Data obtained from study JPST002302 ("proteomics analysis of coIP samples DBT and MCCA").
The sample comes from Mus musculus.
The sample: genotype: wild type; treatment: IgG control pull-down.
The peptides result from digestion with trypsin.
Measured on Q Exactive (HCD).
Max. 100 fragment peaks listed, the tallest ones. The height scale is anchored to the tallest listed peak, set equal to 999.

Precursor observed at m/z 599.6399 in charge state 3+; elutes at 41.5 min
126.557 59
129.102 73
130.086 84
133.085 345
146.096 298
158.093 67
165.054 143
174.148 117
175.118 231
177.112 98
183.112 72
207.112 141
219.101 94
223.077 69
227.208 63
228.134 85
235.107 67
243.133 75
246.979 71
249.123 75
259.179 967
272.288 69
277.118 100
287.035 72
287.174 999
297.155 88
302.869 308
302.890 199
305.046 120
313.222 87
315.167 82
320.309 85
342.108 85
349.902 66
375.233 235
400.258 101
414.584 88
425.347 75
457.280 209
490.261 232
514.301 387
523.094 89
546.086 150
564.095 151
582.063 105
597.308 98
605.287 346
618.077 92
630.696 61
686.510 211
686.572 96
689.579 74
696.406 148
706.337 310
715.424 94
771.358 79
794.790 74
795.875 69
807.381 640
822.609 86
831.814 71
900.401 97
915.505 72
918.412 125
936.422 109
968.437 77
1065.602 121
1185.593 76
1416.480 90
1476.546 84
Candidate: (+26.02)-LFIGGLSFETTDDSLR
Confidence: strong
Modified residues: an acetaldehyde adduct on the N-terminus
Calculated mass: 1795.8992 Da
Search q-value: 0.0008
Observed mass: 1795.898 Da
Marked peaks:
- y1, 175.12
- y3, 375.23
- y4, 490.26
- y5, 605.29
- y6, 706.34
- y7, 807.38
- y8, 936.42
- b2, 287.17
- b3, 400.26
- b4, 457.28
- b5, 514.30
- y1-NH3, 158.09
- y8-H2O, 918.41
- b7-H2O, 696.41
- a2, 259.18
- internal-SF-CO, 207.11
- internal-IGG, 228.13
- internal-SF, 235.11
- internal-FE-CO, 249.12
- internal-FE, 277.12
- internal-GGLS, 315.17